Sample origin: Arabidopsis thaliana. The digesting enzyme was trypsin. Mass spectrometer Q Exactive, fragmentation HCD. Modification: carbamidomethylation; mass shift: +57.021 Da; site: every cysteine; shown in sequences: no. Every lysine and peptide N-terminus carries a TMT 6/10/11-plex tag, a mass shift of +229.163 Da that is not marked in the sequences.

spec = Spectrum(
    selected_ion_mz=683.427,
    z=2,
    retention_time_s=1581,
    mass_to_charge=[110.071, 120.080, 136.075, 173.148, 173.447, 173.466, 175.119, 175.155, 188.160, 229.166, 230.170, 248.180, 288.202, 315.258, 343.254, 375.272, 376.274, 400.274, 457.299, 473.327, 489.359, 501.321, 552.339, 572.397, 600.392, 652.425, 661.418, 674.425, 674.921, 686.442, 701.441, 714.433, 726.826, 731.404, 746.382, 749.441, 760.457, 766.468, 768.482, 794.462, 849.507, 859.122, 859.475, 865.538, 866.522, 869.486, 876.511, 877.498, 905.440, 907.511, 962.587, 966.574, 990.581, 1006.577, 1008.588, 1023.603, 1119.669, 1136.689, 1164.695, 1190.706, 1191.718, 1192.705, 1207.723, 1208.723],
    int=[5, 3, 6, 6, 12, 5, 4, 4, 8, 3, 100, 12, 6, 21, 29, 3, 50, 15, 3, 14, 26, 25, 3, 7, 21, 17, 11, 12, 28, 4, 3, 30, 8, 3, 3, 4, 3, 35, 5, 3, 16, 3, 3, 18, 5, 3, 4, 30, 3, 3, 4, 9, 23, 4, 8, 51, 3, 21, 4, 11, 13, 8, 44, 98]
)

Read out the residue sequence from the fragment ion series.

The precursor at m/z 683.427, charge 2+, has a neutral mass of 1364.839 Da.

Series: y; read from: C-terminus; start: water plus a proton (19.018):
y1 376.274: +357.256 = K(+229.16)
y2 489.359: +113.085 = L/I
y3 652.425: +163.066 = Y
y4 766.468: +114.043 = N
y5 865.538: +99.070 = V
y6 966.574: +101.036 = T
y7 1023.603: +57.029 = G
Whole peptide (MH+) minus the last y ion: 342.24 = L/I with the terminal +229.16

b series, reading in from the N-terminus, initial value a proton (1.007):
b1 343.254: +342.247 = L/I with the terminal +229.16
b2 400.274: +57.020 = G
b3 501.321: +101.047 = T
b4 600.392: +99.071 = V
b5 714.433: +114.041 = N
b6 877.498: +163.065 = Y
b7 990.581: +113.083 = L/I
MH+ - H2O - last b ion: 357.26 = K(+229.16)

It matches LGTVNYLK, which is 1364.843 Da by calculation. These steps cannot tell L from I.

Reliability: secure
Annotation:
ion	m/z
y1+	376.27
y2+	489.36
y3+	652.43
y4+	766.47
y5+	865.54
y6+	966.57
y7+	1023.60
b1+	343.25
b2+	400.27
b3+	501.32
b4+	600.39
b5+	714.43
b6+	877.50
b7+	990.58
y4-NH3+	749.44
y7-NH3+	1006.58
b6-H2O+	859.48
a1+	315.26
a3+	473.33
a4+	572.40
a5+	686.44
a6+	849.51
a7+	962.59
p-H2O++	674.43
p-NH3++	674.92
imm(Y)	136.08
intact tag	230.17